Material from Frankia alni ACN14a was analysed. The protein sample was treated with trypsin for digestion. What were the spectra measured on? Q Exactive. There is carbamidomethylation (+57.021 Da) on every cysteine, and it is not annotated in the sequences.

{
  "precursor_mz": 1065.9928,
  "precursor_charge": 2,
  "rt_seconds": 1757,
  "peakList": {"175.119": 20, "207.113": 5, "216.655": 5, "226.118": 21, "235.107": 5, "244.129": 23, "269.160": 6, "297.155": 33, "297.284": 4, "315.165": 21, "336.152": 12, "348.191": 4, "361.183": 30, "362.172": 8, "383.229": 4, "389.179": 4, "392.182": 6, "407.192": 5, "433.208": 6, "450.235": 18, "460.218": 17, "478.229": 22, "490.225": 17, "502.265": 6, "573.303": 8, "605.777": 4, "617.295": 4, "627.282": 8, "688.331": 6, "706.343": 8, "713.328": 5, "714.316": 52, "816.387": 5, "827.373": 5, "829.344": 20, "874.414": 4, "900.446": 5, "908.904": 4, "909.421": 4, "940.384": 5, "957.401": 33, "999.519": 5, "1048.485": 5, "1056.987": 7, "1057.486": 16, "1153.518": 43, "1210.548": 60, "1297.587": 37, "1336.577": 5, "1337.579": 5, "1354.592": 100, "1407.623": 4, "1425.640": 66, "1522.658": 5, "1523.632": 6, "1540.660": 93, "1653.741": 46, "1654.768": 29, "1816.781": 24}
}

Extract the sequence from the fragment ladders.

A precursor at m/z 1065.9928 with charge 2+ means a neutral mass of 2129.971 Da.

y series (read from the C-terminus; start 19.018, water plus a proton):
y1 175.119: +156.101 = R
y(n) 361.183: +186.064 = a gap (could be W, or A + D, or E + G, in either order)
y(n) 490.225: +129.042 = E
y(n) 627.282: +137.057 = H
y(n) 714.316: +87.034 = S
y(n) 829.344: +115.028 = D
y(n) 957.401: +128.057 = Q
y(n) 1153.518: +196.117 = a gap (could be P + V, in either order)
y(n) 1210.548: +57.030 = G
y(n) 1297.587: +87.039 = S
y(n) 1354.592: +57.005 = G
y(n) 1425.640: +71.048 = A
y(n) 1540.660: +115.020 = D
y(n) 1653.741: +113.081 = L/I
Gap between the last y ion and the whole peptide (MH+): 477.24 = a gap (residues unknown)

b-ion series, N-terminus onward, starting at 1.007 (a proton):
b(n) 244.129: +243.122 = a gap (could be D + K, or R + S, in either order)
b(n) 315.165: +71.036 = A
b(n) 478.229: +163.064 = Y
b(n) 706.343: +228.114 = a gap (could be D + L/I, or E + V, in either order)

These singly charged ions give only part of the sequence: [243.122 Da]AYLDAGSG[196.117 Da]QDSHE[186.064 Da]R. L is written for L/I.

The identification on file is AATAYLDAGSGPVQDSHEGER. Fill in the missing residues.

Gap 243.122 -> AAT (243.122)
Gap 196.117 -> PV (196.121)
Gap 186.064 -> GE (186.064)
Total: 2129.961 Da calculated, 2129.971 Da from the precursor.

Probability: 0.99
Marked peaks:
175.119 → y1
207.113 → int AY-CO
226.118 → b3-H2O
235.107 → int AY
244.129 → b3
297.155 → b4-H2O
315.165 → b4
336.152 → int TAY
348.191 → int AYL
361.183 → y3
392.182 → int YLD
407.192 → int ATAY
450.235 → a5
460.218 → b5-H2O
478.229 → b5
490.225 → y4
573.303 → b6-H2O
605.777 → y11^2
627.282 → y5
688.331 → b7-H2O
706.343 → b7
713.328 → y14^2
714.316 → y6
816.387 → b9-H2O
827.373 → y16^2
829.344 → y7
908.904 → y17^2
940.384 → y8-NH3
957.401 → y8
1056.987 → precursor-H2O^2
1057.486 → precursor-NH3^2
1153.518 → y10
1210.548 → y11
1297.587 → y12
1336.577 → y13-H2O
1337.579 → y13-NH3
1354.592 → y13
1407.623 → y14-H2O
1425.640 → y14
1522.658 → y15-H2O
1523.632 → y15-NH3
1540.660 → y15
1653.741 → y16
1816.781 → y17